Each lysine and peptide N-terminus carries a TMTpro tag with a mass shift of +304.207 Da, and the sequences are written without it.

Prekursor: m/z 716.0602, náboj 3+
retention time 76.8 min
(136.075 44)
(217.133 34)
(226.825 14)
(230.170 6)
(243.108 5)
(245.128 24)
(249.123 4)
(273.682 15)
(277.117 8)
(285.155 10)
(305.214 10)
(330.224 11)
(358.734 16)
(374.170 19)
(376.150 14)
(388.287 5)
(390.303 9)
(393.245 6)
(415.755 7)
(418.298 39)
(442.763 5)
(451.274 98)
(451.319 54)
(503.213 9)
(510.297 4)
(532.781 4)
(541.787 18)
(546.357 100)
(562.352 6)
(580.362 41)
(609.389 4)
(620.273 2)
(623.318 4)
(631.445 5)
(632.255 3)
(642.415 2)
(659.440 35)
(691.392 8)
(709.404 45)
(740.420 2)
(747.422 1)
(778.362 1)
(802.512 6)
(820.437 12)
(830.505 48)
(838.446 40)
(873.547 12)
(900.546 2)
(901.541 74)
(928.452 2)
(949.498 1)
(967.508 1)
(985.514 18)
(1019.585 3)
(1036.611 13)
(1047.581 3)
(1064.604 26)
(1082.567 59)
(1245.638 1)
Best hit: IQIGNAYPFEEEK, 99%
Mods: only the fixed ones
Chemical formula: C86[13C]14H154N18[15N]4O29
Calculated monoisotopic mass: 2145.1603 Da
Protein: Cell shape-determining protein MreB (mreB, Q6MR84)
Protein positions: 238-250
Neutral mass: 2145.159 Da
Order not fixed by the main ion series: G4-N5
Peak labels: {"136.075": "imm. Y", "217.133": "int. PF-CO", "243.108": "int. GNA", "245.128": "int. PF", "249.123": "int. FE-CO", "277.117": "int. FE", "285.155": "int. IGN", "305.214": "tag ion", "374.170": "int. PFE", "390.303": "a1", "418.298": "b1", "451.319": "y1", "503.213": "int. PFEE", "532.781": "y6-H2O^2", "541.787": "y6^2", "546.357": "b2", "562.352": "y2-H2O", "580.362": "y2", "623.318": "y7^2", "631.445": "a3", "632.255": "int. PFEEE", "642.415": "b3-NH3", "659.440": "b3", "691.392": "y3-H2O", "709.404": "y3", "802.512": "a5", "820.437": "y4-H2O", "830.505": "b5", "838.446": "y4", "873.547": "a6", "901.541": "b6", "967.508": "y5-H2O", "985.514": "y5", "1036.611": "a7", "1047.581": "b7-NH3", "1064.604": "b7", "1082.567": "y6", "1245.638": "y7"}

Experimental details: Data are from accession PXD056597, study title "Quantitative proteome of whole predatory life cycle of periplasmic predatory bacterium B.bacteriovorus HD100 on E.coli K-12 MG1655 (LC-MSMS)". The analysed material came from Bdellovibrio bacteriovorus HD100. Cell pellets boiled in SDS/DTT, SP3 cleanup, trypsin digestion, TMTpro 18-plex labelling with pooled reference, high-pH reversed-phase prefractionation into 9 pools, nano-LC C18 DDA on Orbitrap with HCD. The sample: strain: HD100 and K-12 MG1655; material: cell pellet; genotype: wild type; medium: Ca/HEPES buffer. The digest was prepared with trypsin. Instrument | Orbitrap Fusion Lumos.